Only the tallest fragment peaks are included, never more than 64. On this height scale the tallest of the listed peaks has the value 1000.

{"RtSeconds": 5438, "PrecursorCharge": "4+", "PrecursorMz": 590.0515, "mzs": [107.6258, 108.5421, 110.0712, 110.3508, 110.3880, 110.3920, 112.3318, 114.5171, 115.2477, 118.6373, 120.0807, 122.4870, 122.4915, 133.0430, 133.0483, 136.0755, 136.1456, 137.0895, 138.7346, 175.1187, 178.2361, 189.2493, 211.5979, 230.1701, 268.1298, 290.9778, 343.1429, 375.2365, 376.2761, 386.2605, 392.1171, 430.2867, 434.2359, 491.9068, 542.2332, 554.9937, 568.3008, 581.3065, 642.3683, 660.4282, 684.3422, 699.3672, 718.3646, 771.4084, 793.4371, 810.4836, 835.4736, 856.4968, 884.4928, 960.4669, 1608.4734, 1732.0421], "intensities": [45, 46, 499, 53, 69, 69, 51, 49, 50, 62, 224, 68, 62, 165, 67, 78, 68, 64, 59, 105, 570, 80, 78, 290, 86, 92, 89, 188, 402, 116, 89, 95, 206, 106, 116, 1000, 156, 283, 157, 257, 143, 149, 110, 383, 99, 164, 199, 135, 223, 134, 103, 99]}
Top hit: (tmt)-VTPDELHNYVQNHFTSAR
ID confidence: 0.99
Mods: a TMT 6/10/11-plex tag on the N-terminus
Error: +0.3 ppm
Matched intensity: 40%
Bonds covered: 10 of 17
Precursor neutral mass: 2356.177 Da
Fragment assignments: 175.1187 (y1); 434.2359 (y4); 581.3065 (y5); 718.3646 (y6); 960.4669 (y8); 491.9068 (y12^3+); 430.2867 (b2); 642.3683 (b4); 771.4084 (b5); 884.4928 (b6); 568.3008 (b8^2+); 699.3672 (b10^2+); 856.4968 (a6); 110.0712 (imm H); 120.0807 (imm F); 136.0755 (imm Y); 230.1701 (intact tag)

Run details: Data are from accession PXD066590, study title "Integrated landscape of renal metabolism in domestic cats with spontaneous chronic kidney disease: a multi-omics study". Sample origin: Felis catus. The sample: material: kidney medulla. The protein sample was treated with trypsin for digestion. Recorded on Orbitrap Fusion Lumos.